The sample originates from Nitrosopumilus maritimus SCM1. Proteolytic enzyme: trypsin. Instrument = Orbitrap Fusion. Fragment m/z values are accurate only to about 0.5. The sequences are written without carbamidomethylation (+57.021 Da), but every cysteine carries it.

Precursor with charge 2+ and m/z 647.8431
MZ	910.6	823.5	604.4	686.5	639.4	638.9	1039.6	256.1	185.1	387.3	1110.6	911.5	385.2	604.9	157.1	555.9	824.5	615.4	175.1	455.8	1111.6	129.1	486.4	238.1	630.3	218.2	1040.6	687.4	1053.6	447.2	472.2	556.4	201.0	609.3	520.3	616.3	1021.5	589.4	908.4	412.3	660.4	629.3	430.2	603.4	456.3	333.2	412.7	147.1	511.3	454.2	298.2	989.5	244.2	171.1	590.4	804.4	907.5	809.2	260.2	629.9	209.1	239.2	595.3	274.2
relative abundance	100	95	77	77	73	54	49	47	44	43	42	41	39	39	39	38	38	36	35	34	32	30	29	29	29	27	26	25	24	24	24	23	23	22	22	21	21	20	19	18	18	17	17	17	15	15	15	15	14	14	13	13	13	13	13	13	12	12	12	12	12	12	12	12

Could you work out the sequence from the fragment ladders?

The neutral mass of the precursor (m/z 647.8431, 2+) is 1293.672 Da.

y series, read from the C-terminus, starting from water plus a proton (19.018):
y1 175.1: +156.1 = R
y2 274.2: +99.1 = V
y3 387.3: +113.1 = L/I
y4 486.4: +99.1 = V
y5 615.4: +129.0 = E
y6 686.5: +71.1 = A
y7 823.5: +137.0 = H
y8 910.6: +87.1 = S
y9 1039.6: +129.0 = E
y10 1110.6: +71.0 = A
Remainder from the last y ion to MH+: 184.1 = a gap (could be A + L/I, or P + S, in either order)

b series from the N-terminal end, starting value H+ (1.007):
b2 185.1: +184.1 = a gap (could be A + L/I, or P + S, in either order)
b3 256.1: +71.0 = A
b4 385.2: +129.1 = E
b5 472.2: +87.0 = S
b6 609.3: +137.1 = H
b 908.4: +299.1 = a gap (could be L/I + W, in either order)
b 1021.5: +113.1 = L/I
Subtracting water and the last b ion from MH+: 255.2 = a gap (could be R + V, in either order)

Reading, N- to C-terminus: [gap 184.1]AESHAEVLVR (unresolved stretches are given as masses). Mass does not tell L from I, so L stands for either.

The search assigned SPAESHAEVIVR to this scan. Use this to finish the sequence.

SP accounts for the 184.1 gap (calc. 184.085).
Its calculated mass is 1293.668 Da, and the precursor gives 1293.672.

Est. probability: 99%
Annotated peaks: 157.1 = a2 | 175.1 = y1 | 185.1 = b2 | 238.1 = b3-H2O | 256.1 = b3 | 274.2 = y2 | 385.2 = b4 | 387.3 = y3 | 412.3 = y7 2+ | 454.2 = b5-H2O | 455.8 = y8 2+ | 472.2 = b5 | 486.4 = y4 | 511.3 = b10 2+ or y9-H2O 2+ | 520.3 = y9 2+ | 555.9 = y10 2+ | 604.4 = y11 2+ | 609.3 = b6 | 615.4 = y5 | 638.9 = precursor-H2O 2+ | 686.5 = y6 | 687.4 = y6 13C | 823.5 = y7 | 824.5 = y7 13C | 908.4 = b9 | 910.6 = y8 | 911.5 = y8 13C | 1021.5 = b10 | 1039.6 = y9 | 1040.6 = y9 13C | 1110.6 = y10 | 1111.6 = y10 13C